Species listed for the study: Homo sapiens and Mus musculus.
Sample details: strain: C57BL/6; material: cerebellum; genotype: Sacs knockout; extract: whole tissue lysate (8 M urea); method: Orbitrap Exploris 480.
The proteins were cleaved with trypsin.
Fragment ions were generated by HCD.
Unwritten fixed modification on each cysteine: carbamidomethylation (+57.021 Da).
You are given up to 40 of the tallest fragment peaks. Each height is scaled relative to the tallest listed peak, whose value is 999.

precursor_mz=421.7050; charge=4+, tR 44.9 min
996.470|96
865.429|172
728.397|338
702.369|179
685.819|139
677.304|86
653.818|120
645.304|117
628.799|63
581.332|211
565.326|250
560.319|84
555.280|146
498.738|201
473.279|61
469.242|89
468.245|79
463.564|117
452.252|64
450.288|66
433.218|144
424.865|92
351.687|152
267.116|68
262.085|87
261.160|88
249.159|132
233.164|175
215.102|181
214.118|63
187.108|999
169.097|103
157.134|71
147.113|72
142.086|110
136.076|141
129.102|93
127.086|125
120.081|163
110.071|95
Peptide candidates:
* DVVNM[Oxidation]LMYHDRFK: 99%
Calculated monoisotopic mass: 1682.7909 Da | Matched intensity: 58% | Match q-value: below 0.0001 | Residues the ladder does not order: D1-V2, H9-F12
Peak annotations: 110.071 immonium H, 120.081 immonium F, 129.102 y1-H2O, 136.076 immonium Y, 147.113 y1, 187.108 a2, 214.118 internal VN, 215.102 b2, 262.085 internal NM[Oxidation], 351.687 y5^2+, 433.218 y6^2+, 498.738 y7^2+, 555.280 y8^2+, 628.799 y9^2+, 653.818 y10-CH4SO^2+, 677.304 y10-NH3^2+, 685.819 y10^2+, 702.369 y5, 865.429 y6, 996.470 y7